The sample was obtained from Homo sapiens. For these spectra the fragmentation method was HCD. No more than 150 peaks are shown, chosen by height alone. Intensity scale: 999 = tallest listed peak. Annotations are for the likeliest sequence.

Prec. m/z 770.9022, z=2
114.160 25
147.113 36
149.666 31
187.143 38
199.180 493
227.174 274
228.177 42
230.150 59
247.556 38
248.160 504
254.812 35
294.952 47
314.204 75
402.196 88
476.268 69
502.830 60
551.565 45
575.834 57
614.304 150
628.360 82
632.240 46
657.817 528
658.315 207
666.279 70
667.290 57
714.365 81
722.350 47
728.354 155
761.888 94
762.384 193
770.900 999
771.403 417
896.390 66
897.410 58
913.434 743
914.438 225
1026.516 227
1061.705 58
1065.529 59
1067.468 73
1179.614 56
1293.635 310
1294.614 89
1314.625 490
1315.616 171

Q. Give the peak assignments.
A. 147.113: y1, 199.180: a2, 227.174: b2, 228.177: b2 M+1, 230.150: y2-H2O, 248.160: y2, 314.204: b3, 402.196: LSSN internal, 476.268: y4, 614.304: y11++, 628.360: b6, 657.817: y12++, 658.315: y12++ M+1, 714.365: y13++, 728.354: y6, 761.888: precursor-H2O++, 762.384: precursor-NH3++, 770.900: precursor++, 771.403: precursor++ M+1, 913.434: y8, 914.438: y8 M+1, 1026.516: y9, 1065.529: b10, 1293.635: b12, 1314.625: y12

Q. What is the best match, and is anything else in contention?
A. ILSSNIGQHDLDTK
Estimated confidence: very high
Other contenders: nothing close

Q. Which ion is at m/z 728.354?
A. The peak at m/z 728.354 belongs to y6, i.e. the last 6 residues (HDLDTK), charge 1+.

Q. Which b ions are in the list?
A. b2, b3, b6, b10 and b12.